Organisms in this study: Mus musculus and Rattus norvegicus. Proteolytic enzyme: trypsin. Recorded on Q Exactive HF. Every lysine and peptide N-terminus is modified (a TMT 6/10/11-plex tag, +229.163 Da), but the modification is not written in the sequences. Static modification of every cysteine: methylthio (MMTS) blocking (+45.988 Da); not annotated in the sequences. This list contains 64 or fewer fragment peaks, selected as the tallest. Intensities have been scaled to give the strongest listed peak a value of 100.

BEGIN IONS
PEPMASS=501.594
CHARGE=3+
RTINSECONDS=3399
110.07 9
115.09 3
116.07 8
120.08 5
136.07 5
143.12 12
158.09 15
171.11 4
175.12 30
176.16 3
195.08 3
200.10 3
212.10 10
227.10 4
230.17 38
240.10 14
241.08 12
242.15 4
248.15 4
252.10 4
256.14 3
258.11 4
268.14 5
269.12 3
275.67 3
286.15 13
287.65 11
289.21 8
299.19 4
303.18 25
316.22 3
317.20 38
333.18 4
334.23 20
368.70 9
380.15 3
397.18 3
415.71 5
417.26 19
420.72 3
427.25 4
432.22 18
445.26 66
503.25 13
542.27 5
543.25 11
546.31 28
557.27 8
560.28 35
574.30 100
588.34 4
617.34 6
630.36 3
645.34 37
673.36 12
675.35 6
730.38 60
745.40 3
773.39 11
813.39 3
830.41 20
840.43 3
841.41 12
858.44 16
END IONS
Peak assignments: y1 at 175.12, y2 at 303.18, y3 at 432.22, y4 at 560.28, y5 at 673.36, y6 at 730.38, y7 at 858.44, b1 at 317.20, b2 at 445.26, b3 at 574.30, b4 at 645.34, b5 at 773.39, b6 at 830.41, y1-NH3 at 158.09, y2-NH3 at 286.15, y4-H2O at 542.27, y4-NH3 at 543.25, y7-H2O at 840.43, y7-NH3 at 841.41, y7-H2O^2 at 420.72, b2-H2O at 427.25, b3-NH3 at 557.27, b6-NH3 at 813.39, a1 at 289.21, a2 at 417.26, a3 at 546.31, a4 at 617.34, a5 at 745.40, GL-CO internal at 143.12, GL internal at 171.11, AQ internal at 200.10, QE-H2O internal at 240.10, LQ internal at 242.15, QE internal at 258.11, whole tag at 230.17
ID: SQEAQGLQEQR (99%)
Modifications: only the fixed ones | Intensity explained: 80% | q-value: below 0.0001 | Measured neutral mass: 1501.760 Da | Stretches of unproven order: none